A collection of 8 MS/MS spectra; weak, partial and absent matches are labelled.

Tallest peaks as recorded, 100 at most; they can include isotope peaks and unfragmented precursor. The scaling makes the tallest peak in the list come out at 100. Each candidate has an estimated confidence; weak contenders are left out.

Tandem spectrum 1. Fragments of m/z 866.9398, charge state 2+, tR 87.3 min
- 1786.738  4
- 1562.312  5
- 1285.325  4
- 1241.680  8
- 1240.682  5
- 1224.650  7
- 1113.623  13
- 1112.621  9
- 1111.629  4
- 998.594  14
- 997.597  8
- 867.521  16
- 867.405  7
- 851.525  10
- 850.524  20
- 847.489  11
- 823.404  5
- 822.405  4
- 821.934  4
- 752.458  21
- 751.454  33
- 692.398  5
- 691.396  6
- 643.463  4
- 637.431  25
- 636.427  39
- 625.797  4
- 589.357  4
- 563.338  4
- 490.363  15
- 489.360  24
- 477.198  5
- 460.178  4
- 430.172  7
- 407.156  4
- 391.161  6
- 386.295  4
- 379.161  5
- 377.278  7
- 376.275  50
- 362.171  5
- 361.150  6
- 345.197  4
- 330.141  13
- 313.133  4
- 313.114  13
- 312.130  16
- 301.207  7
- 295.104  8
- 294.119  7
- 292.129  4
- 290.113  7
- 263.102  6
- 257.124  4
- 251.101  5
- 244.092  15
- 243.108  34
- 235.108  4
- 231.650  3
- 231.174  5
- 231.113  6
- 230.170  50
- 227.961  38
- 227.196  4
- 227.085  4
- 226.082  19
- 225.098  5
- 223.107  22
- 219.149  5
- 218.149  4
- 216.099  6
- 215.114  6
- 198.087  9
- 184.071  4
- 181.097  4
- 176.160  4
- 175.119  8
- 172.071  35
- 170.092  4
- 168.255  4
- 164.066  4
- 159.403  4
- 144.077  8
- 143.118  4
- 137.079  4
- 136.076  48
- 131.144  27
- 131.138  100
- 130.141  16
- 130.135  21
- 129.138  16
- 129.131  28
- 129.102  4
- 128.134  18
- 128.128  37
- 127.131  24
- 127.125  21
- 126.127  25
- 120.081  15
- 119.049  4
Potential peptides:
- NGASYQDFVDFLK[TMT6plex] (0.99)
Molecular formula: C77[13C]4H118N17[15N]O24
Precursor error: -1.2 ppm
Bond coverage: 11 of 12
Source protein: Tiggrin (Tig, Q9VMD9)
Observed mass: 1731.865 Da
Fragment matches: 120.081 -> immonium F, 126.127 -> tag reporter, 127.125 -> tag reporter, 127.131 -> tag reporter, 128.128 -> tag reporter, 128.134 -> tag reporter, 129.131 -> tag reporter, 129.138 -> tag reporter, 130.135 -> tag reporter, 130.141 -> tag reporter, 131.138 -> tag reporter, 131.144 -> tag reporter, 136.076 -> immonium Y, 137.079 -> immonium Y M+1, 144.077 -> a2, 172.071 -> b2, 198.087 -> internal-GAS-H2O, 215.114 -> a3, 216.099 -> internal-GAS, 223.107 -> internal-SY-CO, 225.098 -> b3-H2O, 226.082 -> b3-NH3, 227.085 -> b3-NH3 M+1, 230.170 -> whole tag, 231.174 -> whole tag M+1, 235.108 -> internal-DF-CO, 243.108 -> b3, 244.092 -> internal-QD, 251.101 -> internal-SY, 263.102 -> internal-DF, 292.129 -> internal-YQ, 312.130 -> b4-H2O, 313.114 -> b4-NH3, 313.133 -> b4-H2O M+1, 330.141 -> b4, 361.150 -> internal-SYQ-H2O, 362.171 -> internal-DFV, 376.275 -> y1, 377.278 -> y1 M+1, 379.161 -> internal-SYQ, 391.161 -> internal-QDF, 407.156 -> internal-YQD, 477.198 -> internal-DFVD, 489.360 -> y2, 490.363 -> y2 M+1, 636.427 -> y3, 637.431 -> y3 M+1, 751.454 -> y4, 752.458 -> y4 M+1, 850.524 -> y5, 851.525 -> y5 M+1, 997.597 -> y6, 1112.621 -> y7, 1240.682 -> y8

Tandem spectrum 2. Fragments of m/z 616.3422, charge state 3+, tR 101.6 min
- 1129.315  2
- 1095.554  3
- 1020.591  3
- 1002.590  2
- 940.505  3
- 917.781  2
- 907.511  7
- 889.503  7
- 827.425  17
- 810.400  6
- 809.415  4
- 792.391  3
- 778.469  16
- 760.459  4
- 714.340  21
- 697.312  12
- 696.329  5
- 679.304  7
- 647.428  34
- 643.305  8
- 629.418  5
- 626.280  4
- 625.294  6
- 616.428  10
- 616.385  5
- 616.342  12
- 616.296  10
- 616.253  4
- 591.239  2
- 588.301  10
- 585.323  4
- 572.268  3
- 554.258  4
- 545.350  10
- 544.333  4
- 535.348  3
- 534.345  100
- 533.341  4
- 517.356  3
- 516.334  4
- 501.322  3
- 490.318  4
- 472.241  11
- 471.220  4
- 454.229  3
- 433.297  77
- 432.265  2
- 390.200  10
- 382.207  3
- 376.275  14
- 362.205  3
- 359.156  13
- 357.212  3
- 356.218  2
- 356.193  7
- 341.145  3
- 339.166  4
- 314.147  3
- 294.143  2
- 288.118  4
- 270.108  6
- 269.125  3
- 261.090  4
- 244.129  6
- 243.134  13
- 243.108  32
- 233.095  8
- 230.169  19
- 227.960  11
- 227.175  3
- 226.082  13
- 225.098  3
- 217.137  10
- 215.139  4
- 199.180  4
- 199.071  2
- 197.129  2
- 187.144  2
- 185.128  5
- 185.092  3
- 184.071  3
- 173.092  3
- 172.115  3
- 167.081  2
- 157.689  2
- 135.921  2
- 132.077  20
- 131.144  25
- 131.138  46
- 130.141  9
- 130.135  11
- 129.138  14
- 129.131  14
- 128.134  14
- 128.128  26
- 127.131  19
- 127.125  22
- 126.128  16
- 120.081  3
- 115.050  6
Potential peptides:
- NQIDTAALIEMLTGK[TMT6plex] (0.99)
Molecular formula: C77[13C]4H140N19[15N]O26S
Precursor error: -1.4 ppm
Bond coverage: 13 of 14
Observed mass: 1846.005 Da
Fragment matches: 126.128 -> tag reporter, 127.125 -> tag reporter, 127.131 -> tag reporter, 128.128 -> tag reporter, 128.134 -> tag reporter, 129.131 -> tag reporter, 129.138 -> tag reporter, 130.135 -> tag reporter, 130.141 -> tag reporter, 131.138 -> tag reporter, 131.144 -> tag reporter, 173.092 -> internal-TA, 185.128 -> internal-AL, 187.144 -> internal-LT-CO, 197.129 -> internal-LT-H2O, 199.180 -> internal-LI-CO, 215.139 -> internal-LT, 225.098 -> b2-H2O, 226.082 -> b2-NH3, 227.175 -> internal-LI, 230.169 -> whole tag, 233.095 -> internal-EM-CO, 243.108 -> b2, 243.134 -> internal-IE, 244.129 -> internal-TAA, 261.090 -> internal-EM, 270.108 -> internal-DTA-H2O, 288.118 -> internal-DTA, 339.166 -> b3-NH3, 356.193 -> b3, 356.218 -> internal-LIE, 357.212 -> internal-TAAL, 359.156 -> internal-DTAA, 376.275 -> y1, 433.297 -> y2, 471.220 -> b4, 516.334 -> y3-H2O, 534.345 -> y3, 535.348 -> y3 M+1, 554.258 -> b5-H2O, 572.268 -> b5, 616.342 -> parent³⁺, 625.294 -> b6-H2O, 626.280 -> b6-NH3, 629.418 -> y4-H2O, 643.305 -> b6, 647.428 -> y4, 696.329 -> b7-H2O, 697.312 -> b7-NH3, 714.340 -> b7, 760.459 -> y5-H2O, 778.469 -> y5, 809.415 -> b8-H2O, 810.400 -> b8-NH3, 827.425 -> b8, 889.503 -> y6-H2O, 907.511 -> y6, 940.505 -> b9, 1002.590 -> y7-H2O, 1020.591 -> y7

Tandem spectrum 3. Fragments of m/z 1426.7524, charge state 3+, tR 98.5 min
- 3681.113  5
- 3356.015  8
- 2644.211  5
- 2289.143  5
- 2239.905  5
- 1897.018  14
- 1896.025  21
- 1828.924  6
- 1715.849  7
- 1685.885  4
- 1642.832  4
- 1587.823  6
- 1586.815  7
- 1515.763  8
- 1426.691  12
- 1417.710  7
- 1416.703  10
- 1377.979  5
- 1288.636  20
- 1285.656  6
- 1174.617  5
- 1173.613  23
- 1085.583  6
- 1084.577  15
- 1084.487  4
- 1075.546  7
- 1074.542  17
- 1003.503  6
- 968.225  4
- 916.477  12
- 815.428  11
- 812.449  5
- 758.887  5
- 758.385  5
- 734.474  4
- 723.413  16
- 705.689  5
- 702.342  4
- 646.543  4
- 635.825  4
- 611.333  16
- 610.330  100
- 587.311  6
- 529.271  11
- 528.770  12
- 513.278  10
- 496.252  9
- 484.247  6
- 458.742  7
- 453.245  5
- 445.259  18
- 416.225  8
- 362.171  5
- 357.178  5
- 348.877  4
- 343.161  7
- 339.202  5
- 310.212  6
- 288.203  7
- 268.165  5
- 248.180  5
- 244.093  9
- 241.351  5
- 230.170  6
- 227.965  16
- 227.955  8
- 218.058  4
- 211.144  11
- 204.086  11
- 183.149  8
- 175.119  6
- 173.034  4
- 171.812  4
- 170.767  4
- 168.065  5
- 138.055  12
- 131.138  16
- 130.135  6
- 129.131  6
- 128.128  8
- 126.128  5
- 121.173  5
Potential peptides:
- [TMT6plex]-SQPC[Carbamidomethyl]LTSAVDQVEALTNPLGAPLVLTSSNPTYLPPPGSR selected as M+1 (0.98)
Molecular formula: C185[13C]4H307N48[15N]O61S
Bond coverage: 22 of 38
Observed mass: 4277.235 Da (M+1 peak)
Fragment matches: 126.128 -> tag reporter, 128.128 -> tag reporter, 129.131 -> tag reporter, 130.135 -> tag reporter, 131.138 -> tag reporter, 175.119 -> y1, 183.149 -> internal-PL-CO, 211.144 -> internal-PL, 230.170 -> whole tag, 244.093 -> internal-DQ, 268.165 -> internal-PLG, 310.212 -> internal-PLV, 339.202 -> internal-PLGA, 343.161 -> internal-VDQ, 357.178 -> internal-QVE, 362.171 -> internal-PTY, 416.225 -> y4, 445.259 -> b2, 496.252 -> y5-NH3, 513.278 -> y5, 610.330 -> y6, 611.333 -> y6 M+1, 702.342 -> b4, 723.413 -> y7, 815.428 -> b5, 916.477 -> b6, 1003.503 -> b7, 1074.542 -> b8, 1075.546 -> b8 M+1, 1084.577 -> y10, 1085.583 -> y10 M+1, 1173.613 -> b9, 1174.617 -> b9 M+1, 1285.656 -> y12, 1288.636 -> b10, 1416.703 -> b11, 1417.710 -> b11 M+1, 1515.763 -> b12, 1586.815 -> y15, 1587.823 -> y15 M+1, 1685.885 -> y16, 1715.849 -> b14, 1828.924 -> b15, 1896.025 -> y18, 1897.018 -> y18 M+1

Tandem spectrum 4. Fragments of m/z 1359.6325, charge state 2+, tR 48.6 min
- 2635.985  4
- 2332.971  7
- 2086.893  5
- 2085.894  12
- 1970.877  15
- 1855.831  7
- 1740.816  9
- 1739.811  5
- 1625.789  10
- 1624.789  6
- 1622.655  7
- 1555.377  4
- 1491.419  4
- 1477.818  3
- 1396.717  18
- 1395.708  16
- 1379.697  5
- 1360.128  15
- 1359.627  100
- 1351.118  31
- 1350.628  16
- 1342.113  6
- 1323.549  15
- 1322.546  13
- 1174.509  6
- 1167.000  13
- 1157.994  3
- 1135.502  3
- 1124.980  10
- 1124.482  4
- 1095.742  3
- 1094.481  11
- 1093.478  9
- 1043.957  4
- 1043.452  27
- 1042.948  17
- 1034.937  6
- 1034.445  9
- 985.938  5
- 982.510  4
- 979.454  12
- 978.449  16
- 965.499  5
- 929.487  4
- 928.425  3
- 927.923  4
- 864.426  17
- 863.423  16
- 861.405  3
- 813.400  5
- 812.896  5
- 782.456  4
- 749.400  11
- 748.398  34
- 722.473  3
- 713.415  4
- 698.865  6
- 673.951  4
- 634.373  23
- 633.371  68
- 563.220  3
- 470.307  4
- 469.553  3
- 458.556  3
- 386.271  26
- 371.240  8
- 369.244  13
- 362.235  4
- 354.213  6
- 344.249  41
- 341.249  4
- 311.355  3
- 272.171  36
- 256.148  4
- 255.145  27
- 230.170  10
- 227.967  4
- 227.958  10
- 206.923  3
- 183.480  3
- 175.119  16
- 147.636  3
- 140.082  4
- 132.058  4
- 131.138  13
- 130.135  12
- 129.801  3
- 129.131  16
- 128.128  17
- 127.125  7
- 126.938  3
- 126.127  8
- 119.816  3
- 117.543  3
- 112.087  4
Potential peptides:
- [TMT6plex]-RPPSNNSIANDNDDDDDYVVPR selected as M+1 (0.15)
- [TMT6plex]-RPPSN[Deamidated]NSIANDNDDDDDYVVPR (0.15)
- [TMT6plex]-RPPSNN[Deamidated]SIANDNDDDDDYVVPR (0.15)
- [TMT6plex]-RPPSNNSIAN[Deamidated]DNDDDDDYVVPR (0.05)
Observed mass: 2717.250 Da (M+1 peak)
Fragment matches (best match): 112.087 -> immonium R-NH3, 126.127 -> tag reporter, 127.125 -> tag reporter, 128.128 -> tag reporter, 129.131 -> tag reporter, 130.135 -> tag reporter, 131.138 -> tag reporter, 175.119 -> y1, 230.170 -> whole tag, 255.145 -> y2-NH3, 256.148 -> y2-NH3 M+1, 272.171 -> y2, 354.213 -> y3-NH3, 371.240 -> y3, 386.271 -> b1, 470.307 -> y4, 633.371 -> y5, 634.373 -> y5 M+1, 748.398 -> y6, 749.400 -> y6 M+1, 812.896 -> b13²⁺, 813.400 -> b13²⁺ M+1, 861.405 -> b14-H2O²⁺, 863.423 -> y7, 864.426 -> y7 M+1, 927.923 -> b15²⁺, 928.425 -> b15²⁺ M+1, 965.499 -> b7-NH3, 978.449 -> y8, 979.454 -> y8 M+1, 1034.445 -> b17-NH3²⁺, 1034.937 -> b17-NH3²⁺ M+1, 1042.948 -> b17²⁺, 1043.452 -> b17²⁺ M+1, 1043.957 -> b17²⁺ M+2, 1093.478 -> y9, 1094.481 -> y9 M+1, 1124.482 -> b18²⁺, 1124.980 -> b18²⁺ M+1, 1157.994 -> y21-NH3²⁺, 1322.546 -> y11, 1323.549 -> y11 M+1, 1350.628 -> parent-NH3²⁺, 1351.118 -> parent-NH3²⁺ M+1, 1395.708 -> b11, 1396.717 -> b11 M+1, 1622.655 -> y14, 1624.789 -> b13, 1625.789 -> b13 M+1, 1739.811 -> b14, 1740.816 -> b14 M+1

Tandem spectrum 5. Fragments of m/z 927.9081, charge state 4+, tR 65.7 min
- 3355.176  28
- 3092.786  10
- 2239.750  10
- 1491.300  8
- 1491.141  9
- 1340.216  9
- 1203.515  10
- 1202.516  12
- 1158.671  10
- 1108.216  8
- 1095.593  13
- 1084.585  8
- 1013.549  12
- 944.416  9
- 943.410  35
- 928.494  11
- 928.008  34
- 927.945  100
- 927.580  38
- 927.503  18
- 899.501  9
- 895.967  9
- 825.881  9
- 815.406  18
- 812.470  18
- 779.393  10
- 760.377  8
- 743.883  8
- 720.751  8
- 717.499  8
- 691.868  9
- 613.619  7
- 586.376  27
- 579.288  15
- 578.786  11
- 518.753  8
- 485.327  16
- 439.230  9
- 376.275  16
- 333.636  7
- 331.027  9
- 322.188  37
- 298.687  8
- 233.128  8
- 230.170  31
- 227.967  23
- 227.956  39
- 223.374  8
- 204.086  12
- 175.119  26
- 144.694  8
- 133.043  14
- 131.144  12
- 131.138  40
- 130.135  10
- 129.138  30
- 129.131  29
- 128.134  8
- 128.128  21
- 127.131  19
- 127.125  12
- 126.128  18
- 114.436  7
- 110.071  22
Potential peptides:
- [TMT6plex]-VGVTPESNAC[Carbamidomethyl]NDGTADC[Carbamidomethyl]VENSVC[Carbamidomethyl]VPYEDTYR selected as M+1 (0.85)
Molecular formula: C149[13C]4H236N41[15N]O59S3
Bond coverage: 10 of 30
Source protein: Nidogen (Ndg, A1Z877)
Observed mass: 3707.603 Da (M+1 peak)
Fragment matches: 126.128 -> tag reporter, 127.125 -> tag reporter, 127.131 -> tag reporter, 128.128 -> tag reporter, 128.134 -> tag reporter, 129.131 -> tag reporter, 129.138 -> tag reporter, 130.135 -> tag reporter, 131.138 -> tag reporter, 131.144 -> tag reporter, 133.043 -> immonium C(cam), 175.119 -> y1, 230.170 -> whole tag, 333.636 -> y5-NH3²⁺, 439.230 -> y3, 485.327 -> b3, 586.376 -> b4, 812.470 -> b6, 899.501 -> b7, 943.410 -> y7, 944.416 -> y7 M+1, 1013.549 -> b8, 1084.585 -> b9, 1202.516 -> y9, 1203.515 -> y9 M+1

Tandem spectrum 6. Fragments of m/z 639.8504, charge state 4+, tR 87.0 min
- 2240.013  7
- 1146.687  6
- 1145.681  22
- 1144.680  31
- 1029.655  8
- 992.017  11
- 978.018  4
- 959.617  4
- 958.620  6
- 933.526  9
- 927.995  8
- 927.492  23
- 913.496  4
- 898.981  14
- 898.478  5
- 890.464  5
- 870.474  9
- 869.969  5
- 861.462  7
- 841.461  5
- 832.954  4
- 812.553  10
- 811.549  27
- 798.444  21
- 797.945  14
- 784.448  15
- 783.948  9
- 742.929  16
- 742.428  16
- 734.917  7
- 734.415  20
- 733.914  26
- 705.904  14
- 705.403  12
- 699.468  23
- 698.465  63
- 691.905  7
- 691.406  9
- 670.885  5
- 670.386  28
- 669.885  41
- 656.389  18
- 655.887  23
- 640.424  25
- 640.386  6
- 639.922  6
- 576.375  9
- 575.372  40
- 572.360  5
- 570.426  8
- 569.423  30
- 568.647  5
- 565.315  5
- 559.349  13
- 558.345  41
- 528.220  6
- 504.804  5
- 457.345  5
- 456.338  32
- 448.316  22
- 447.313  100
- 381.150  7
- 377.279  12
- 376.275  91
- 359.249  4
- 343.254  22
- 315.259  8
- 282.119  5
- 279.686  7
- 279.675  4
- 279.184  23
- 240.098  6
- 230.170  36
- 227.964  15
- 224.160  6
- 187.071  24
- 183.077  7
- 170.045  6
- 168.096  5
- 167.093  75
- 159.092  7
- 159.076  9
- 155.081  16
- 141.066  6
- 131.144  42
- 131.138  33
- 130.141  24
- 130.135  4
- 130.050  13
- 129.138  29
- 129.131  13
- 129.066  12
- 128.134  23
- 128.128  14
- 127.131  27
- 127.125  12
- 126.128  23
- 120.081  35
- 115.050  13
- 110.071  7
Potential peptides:
- [TMT6plex]-LLIEIFADH[Carbamidomethyl]AGQSGGGEQAK[TMT6plex] (0.90)
Molecular formula: C107[13C]8H184N28[15N]2O35
Precursor error: -1.0 ppm
Bond coverage: 18 of 19
Observed mass: 2555.372 Da
Fragment matches: 110.071 -> immonium H, 115.050 -> internal-GG, 120.081 -> immonium F, 126.128 -> tag reporter, 127.125 -> tag reporter, 127.131 -> tag reporter, 128.128 -> tag reporter, 128.134 -> tag reporter, 129.066 -> internal-AG, 129.131 -> tag reporter, 129.138 -> tag reporter, 130.135 -> tag reporter, 130.141 -> tag reporter, 131.138 -> tag reporter, 131.144 -> tag reporter, 159.076 -> internal-AD-CO, 187.071 -> internal-AD, 224.160 -> y2²⁺, 230.170 -> whole tag, 279.675 -> y3-NH3²⁺, 315.259 -> a1, 343.254 -> b1, 359.249 -> y1-NH3, 376.275 -> y1, 377.279 -> y1 M+1, 381.150 -> internal-ADH[Carbamidomethyl], 447.313 -> y2, 448.316 -> y2 M+1, 456.338 -> b2, 457.345 -> b2 M+1, 528.220 -> internal-FADH[Carbamidomethyl], 558.345 -> y3-NH3, 559.349 -> y3-NH3 M+1, 569.423 -> b3, 570.426 -> b3 M+1, 575.372 -> y3, 576.375 -> y3 M+1, 669.885 -> b9²⁺, 670.386 -> b9²⁺ M+1, 670.885 -> b9²⁺ M+2, 698.465 -> b4, 699.468 -> b4 M+1, 705.403 -> b10²⁺, 705.904 -> b10²⁺ M+1, 733.914 -> b11²⁺, 734.415 -> b11²⁺ M+1, 734.917 -> b11²⁺ M+2, 797.945 -> b12²⁺, 798.444 -> b12²⁺ M+1, 811.549 -> b5, 812.553 -> b5 M+1, 832.954 -> b13-NH3²⁺, 841.461 -> b13²⁺, 861.462 -> b14-NH3²⁺, 869.969 -> b14²⁺, 870.474 -> b14²⁺ M+1, 898.478 -> b15²⁺, 958.620 -> b6, 959.617 -> b6 M+1, 1029.655 -> b7, 1144.680 -> b8, 1145.681 -> b8 M+1, 1146.687 -> b8 M+2

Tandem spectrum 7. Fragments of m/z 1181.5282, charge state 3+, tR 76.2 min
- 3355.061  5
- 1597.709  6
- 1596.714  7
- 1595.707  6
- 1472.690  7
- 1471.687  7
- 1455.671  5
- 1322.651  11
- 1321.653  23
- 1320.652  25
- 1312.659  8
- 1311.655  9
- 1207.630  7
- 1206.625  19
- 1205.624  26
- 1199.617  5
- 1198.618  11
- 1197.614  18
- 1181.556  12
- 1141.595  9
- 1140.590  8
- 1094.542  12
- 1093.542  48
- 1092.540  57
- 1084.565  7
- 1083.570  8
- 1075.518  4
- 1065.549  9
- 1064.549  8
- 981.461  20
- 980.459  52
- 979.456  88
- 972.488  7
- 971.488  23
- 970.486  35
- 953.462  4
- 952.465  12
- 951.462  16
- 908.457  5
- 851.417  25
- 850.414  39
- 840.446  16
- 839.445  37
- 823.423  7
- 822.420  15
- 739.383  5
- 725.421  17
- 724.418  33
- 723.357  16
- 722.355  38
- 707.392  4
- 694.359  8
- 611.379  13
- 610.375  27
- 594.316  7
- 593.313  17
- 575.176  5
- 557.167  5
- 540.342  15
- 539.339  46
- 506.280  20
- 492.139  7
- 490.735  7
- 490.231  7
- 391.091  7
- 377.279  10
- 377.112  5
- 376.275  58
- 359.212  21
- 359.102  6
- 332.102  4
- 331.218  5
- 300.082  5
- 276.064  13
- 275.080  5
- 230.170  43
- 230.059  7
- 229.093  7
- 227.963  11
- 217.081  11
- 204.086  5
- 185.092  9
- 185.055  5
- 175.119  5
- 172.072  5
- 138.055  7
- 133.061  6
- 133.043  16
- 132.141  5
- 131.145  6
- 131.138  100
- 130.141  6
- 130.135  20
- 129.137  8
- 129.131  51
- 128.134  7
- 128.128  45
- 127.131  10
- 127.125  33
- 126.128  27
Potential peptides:
- [TMT6plex]-EFSEQELLDC[Carbamidomethyl]DTTDSAC[Carbamidomethyl]NGGLMDNAYK[TMT6plex] selected as M+1 (0.95)
Molecular formula: C141[13C]8H231N35[15N]2O56S3
Bond coverage: 21 of 26
Observed mass: 3541.563 Da (M+1 peak)
Fragment matches: 126.128 -> tag reporter, 127.125 -> tag reporter, 127.131 -> tag reporter, 128.128 -> tag reporter, 128.134 -> tag reporter, 129.131 -> tag reporter, 129.137 -> tag reporter, 130.135 -> tag reporter, 130.141 -> tag reporter, 131.138 -> tag reporter, 131.145 -> tag reporter, 132.141 -> tag reporter M+1, 133.043 -> immonium C(cam), 172.072 -> internal-NG, 217.081 -> internal-SE, 229.093 -> internal-NGG, 230.170 -> whole tag, 275.080 -> internal-C[Carbamidomethyl]N, 276.064 -> internal-DC[Carbamidomethyl], 331.218 -> a1, 332.102 -> internal-C[Carbamidomethyl]NG, 359.102 -> internal-C[Carbamidomethyl]DT-H2O, 359.212 -> b1, 376.275 -> y1, 377.112 -> internal-C[Carbamidomethyl]DT, 377.279 -> y1 M+1, 391.091 -> internal-DC[Carbamidomethyl]D, 492.139 -> internal-DC[Carbamidomethyl]DT, 506.280 -> b2, 539.339 -> y2, 540.342 -> y2 M+1, 593.313 -> b3, 594.316 -> b3 M+1, 610.375 -> y3, 611.379 -> y3 M+1, 694.359 -> a4, 707.392 -> y4-NH3, 722.355 -> b4, 723.357 -> b4 M+1, 724.418 -> y4, 725.421 -> y4 M+1, 822.420 -> y5-NH3, 823.423 -> y5-NH3 M+1, 839.445 -> y5, 840.446 -> y5 M+1, 850.414 -> b5, 851.417 -> b5 M+1, 951.462 -> a6, 952.465 -> a6 M+1, 953.462 -> a6 M+2, 970.486 -> y6, 971.488 -> y6 M+1, 972.488 -> y6 M+2, 979.456 -> b6, 980.459 -> b6 M+1, 981.461 -> b6 M+2, 1064.549 -> a7, 1065.549 -> y7-H2O, 1075.518 -> b7-NH3, 1083.570 -> y7, 1084.565 -> y7 M+1, 1092.540 -> b7, 1093.542 -> b7 M+1, 1094.542 -> b7 M+2, 1140.590 -> y8, 1141.595 -> y8 M+1, 1197.614 -> y9, 1198.618 -> y9 M+1, 1199.617 -> y9 M+2, 1205.624 -> b8, 1206.625 -> b8 M+1, 1207.630 -> b8 M+2, 1311.655 -> y10, 1312.659 -> y10 M+1, 1320.652 -> b9, 1321.653 -> b9 M+1, 1322.651 -> b9 M+2, 1471.687 -> y11, 1472.690 -> y11 M+1, 1595.707 -> b11, 1596.714 -> b11 M+1, 1597.709 -> b11 M+2

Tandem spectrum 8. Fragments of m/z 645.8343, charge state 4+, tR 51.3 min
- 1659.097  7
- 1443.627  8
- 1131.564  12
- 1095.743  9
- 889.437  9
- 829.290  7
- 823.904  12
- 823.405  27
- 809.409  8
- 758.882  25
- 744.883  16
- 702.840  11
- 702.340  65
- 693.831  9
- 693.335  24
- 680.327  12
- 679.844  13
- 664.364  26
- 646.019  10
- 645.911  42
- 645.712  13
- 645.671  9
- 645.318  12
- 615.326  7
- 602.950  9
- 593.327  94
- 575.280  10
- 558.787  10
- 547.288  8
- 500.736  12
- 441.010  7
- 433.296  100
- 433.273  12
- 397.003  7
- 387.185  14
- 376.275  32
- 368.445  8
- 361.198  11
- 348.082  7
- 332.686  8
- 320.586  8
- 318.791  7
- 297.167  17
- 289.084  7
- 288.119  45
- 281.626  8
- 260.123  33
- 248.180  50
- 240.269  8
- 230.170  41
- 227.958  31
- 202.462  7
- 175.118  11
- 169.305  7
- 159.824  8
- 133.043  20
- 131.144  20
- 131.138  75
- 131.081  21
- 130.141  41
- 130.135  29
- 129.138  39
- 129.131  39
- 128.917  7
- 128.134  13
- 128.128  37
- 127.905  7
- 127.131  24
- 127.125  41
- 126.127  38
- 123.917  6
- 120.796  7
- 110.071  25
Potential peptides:
- [TMT6plex]-TEVQH[Carbamidomethyl]YSGTNIELGTAC[Carbamidomethyl]GK[TMT6plex] (0.35)
Observed mass: 2579.308 Da
Fragment matches: 110.071 -> immonium H, 126.127 -> tag reporter, 127.125 -> tag reporter, 127.131 -> tag reporter, 128.128 -> tag reporter, 128.134 -> tag reporter, 129.131 -> tag reporter, 129.138 -> tag reporter, 130.135 -> tag reporter, 130.141 -> tag reporter, 131.138 -> tag reporter, 131.144 -> tag reporter, 133.043 -> immonium C(cam), 230.170 -> whole tag, 297.167 -> y3²⁺, 332.686 -> y4²⁺, 376.275 -> y1, 433.296 -> y2, 593.327 -> y3, 664.364 -> y4, 693.335 -> b10-H2O²⁺, 693.831 -> b10-H2O²⁺ M+1, 702.340 -> b10²⁺, 702.840 -> b10²⁺ M+1, 758.882 -> b11²⁺, 823.405 -> b12²⁺, 823.904 -> b12²⁺ M+1, 1131.564 -> b7

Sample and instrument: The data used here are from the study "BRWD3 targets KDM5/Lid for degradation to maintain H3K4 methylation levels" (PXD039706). organism=Drosophila melanogaster. The sample: material: embryos; time: 18-24 h after egg laying; extract: anti-HA immunoprecipitation; mixed conditions: BRWD3-HA IP and Oregon-R control IP, 3 replicates each. Protease for the digest: trypsin. Acquired on Orbitrap Fusion with HCD.